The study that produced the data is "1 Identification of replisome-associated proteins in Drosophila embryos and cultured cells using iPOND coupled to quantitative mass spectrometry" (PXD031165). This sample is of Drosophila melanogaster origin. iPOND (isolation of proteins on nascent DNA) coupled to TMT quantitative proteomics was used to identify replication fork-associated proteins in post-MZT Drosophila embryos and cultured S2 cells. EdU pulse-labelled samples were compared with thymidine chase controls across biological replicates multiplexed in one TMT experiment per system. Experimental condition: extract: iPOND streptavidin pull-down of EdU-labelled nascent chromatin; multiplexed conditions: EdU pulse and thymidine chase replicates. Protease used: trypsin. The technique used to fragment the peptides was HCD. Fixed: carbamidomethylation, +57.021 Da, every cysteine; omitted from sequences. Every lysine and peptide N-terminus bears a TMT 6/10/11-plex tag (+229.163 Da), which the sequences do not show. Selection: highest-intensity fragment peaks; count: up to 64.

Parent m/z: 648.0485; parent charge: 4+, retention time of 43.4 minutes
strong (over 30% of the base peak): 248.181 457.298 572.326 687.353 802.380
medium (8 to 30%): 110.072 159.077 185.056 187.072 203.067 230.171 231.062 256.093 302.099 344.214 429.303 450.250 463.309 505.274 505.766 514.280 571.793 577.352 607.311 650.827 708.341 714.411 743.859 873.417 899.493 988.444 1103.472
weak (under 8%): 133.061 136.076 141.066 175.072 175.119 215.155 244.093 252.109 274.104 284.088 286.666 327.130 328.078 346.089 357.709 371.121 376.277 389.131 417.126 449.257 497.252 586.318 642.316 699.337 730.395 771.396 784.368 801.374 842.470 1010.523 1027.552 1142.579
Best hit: NIDDDADDADSADQGQHNSK (99%)
PTMs: only the fixed ones
Molecular formula: C97[13C]8H163N29[15N]2O45
Monoisotopic mass: 2588.1628 Da
Intensity explained: 87%
Backbone bonds with an ion: 19 of 19
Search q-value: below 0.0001
Protein's organism: Drosophila melanogaster
Observed mass: 2588.165 Da
Residues whose order the peaks leave open: none
Marked peaks: 802.38 [b5], 572.33 [b3], 457.30 [b2], 687.35 [b4], 231.06 [internal-DD], 344.21 [b1], 714.41 [y4], 159.08 [internal-SA], 505.77 [y7-NH3 2+], 187.07 [internal-DA], 577.35 [y3], 899.49 [y6], 650.83 [y10 2+], 708.34 [y11 2+], 230.17 [tag ion], 302.10 [internal-DDA], 203.07 [internal-DS], 256.09 [internal-ADS-H2O], 110.07 [immonium H], 185.06 [internal-DS-H2O], 873.42 [b6], 571.79 [y8 2+], 607.31 [y9 2+], 1103.47 [b8], 514.28 [y7 2+], 505.27 [y7-H2O 2+], 988.44 [b7], 463.31 [y2], 429.30 [a2], 743.86 [y12 2+], 450.25 [y6 2+], 274.10 [internal-ADS], 801.37 [y13 2+], 1142.58 [y8], 141.07 [internal-SA-H2O], 357.71 [y4 2+], 784.37 [b5-H2O], 417.13 [internal-DDDA], 346.09 [internal-DDD], 1010.52 [y7-NH3], 842.47 [y5], 389.13 [internal-DADS], 244.09 [internal-DQ], 1027.55 [y7], 642.32 [y10-NH3 2+], 699.34 [y11-H2O 2+], 252.11 [internal-HN], 376.28 [y1], 175.07 [internal-DS-CO]